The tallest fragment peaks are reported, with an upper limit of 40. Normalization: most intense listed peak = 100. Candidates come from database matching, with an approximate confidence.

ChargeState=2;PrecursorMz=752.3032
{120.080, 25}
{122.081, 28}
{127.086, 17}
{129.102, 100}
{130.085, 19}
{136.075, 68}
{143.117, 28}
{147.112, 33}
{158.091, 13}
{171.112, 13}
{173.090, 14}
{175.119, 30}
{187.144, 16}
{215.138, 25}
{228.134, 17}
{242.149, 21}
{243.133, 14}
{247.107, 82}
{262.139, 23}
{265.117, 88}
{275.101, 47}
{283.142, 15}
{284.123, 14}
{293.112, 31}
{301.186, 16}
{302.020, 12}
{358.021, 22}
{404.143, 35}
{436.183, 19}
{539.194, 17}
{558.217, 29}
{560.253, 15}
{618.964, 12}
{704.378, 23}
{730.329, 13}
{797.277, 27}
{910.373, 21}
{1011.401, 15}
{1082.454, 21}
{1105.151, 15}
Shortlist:
- EYEATLEECCAKD	99%
Mods: none
Molecular formula: C61H94N14O26S2
Error: +0.9 ppm
Share of listed intensity explained: 38%
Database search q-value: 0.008
From protein: Albumin (ALB, P02769)
Residues: 375-387
Species: Bos taurus
Termini: one end was not made by the enzyme
Ion assignments:
a2	265.117
Imm-Y	136.075
b2-H2O	275.101
b3-H2O	404.143
b2	293.112
y7	797.277
y2	262.139
y10	1082.454
y8	910.373
y4	436.183
y5	539.194
y9	1011.401

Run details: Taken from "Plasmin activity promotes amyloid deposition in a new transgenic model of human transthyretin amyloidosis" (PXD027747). Organism: Mus musculus. Proteins were proteolysed with trypsin. Spectra were recorded on Q Exactive using HCD fragmentation.